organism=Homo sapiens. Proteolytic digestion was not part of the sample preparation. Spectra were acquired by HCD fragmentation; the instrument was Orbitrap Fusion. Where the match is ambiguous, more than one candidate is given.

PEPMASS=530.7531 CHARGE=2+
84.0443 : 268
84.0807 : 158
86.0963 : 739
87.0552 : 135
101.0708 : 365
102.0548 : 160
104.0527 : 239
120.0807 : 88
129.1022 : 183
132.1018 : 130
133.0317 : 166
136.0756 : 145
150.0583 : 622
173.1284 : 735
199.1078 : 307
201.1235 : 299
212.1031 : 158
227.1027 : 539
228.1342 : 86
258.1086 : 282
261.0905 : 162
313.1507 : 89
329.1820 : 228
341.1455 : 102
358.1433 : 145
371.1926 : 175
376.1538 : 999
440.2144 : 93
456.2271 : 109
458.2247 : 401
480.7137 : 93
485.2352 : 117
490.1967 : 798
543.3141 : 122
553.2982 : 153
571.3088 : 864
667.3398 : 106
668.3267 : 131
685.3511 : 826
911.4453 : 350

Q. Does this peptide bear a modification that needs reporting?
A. None.

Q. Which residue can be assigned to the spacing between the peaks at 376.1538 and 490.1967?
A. A difference of 114.0429 is observed; it matches asparagine (N), residue mass 114.0429.

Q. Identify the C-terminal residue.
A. Methionine, symbol M.

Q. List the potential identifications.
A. SLQELNPEM
How sure: 99%
Other possibilities: n/a

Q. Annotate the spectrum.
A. 150.06 [y(1)] | 376.15 [y(3)] | 490.20 [y(4)] | 201.12 [b(2)] | 329.18 [b(3)] | 458.22 [b(4)] | 571.31 [b(5)] | 685.35 [b(6)] | 911.45 [b(8)] | 261.09 [y(2)-H2O] | 358.14 [y(3)-H2O] | 440.21 [b(4)-H2O] | 553.30 [b(5)-H2O] | 667.34 [b(6)-H2O] | 668.33 [b(6)-NH3] | 173.13 [a(2)] | 543.31 [a(5)] | 199.11 [internal PE-CO] | 212.10 [internal NP] | 227.10 [internal PE] | 228.13 [internal LN] | 258.11 [internal QE] | 341.15 [internal NPE] | 371.19 [internal LQE] | 485.24 [internal QELN] | 84.04 [immonium E-H2O] | 86.10 [immonium L/I] | 87.06 [immonium N] | 101.07 [immonium Q] | 102.05 [immonium E] | 104.05 [immonium M]

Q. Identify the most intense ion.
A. Assignment for m/z 376.1538: y(3), i.e. the last 3 residues (PEM), charge 1+.

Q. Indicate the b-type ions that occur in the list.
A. b2, b3, b4, b5, b6 and b8.

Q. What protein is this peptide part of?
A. L-lactate dehydrogenase B chain (LDHB, P07195), residues 211 to 219.

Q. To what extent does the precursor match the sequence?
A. Calc. m/z 530.7526, error +0.9 ppm.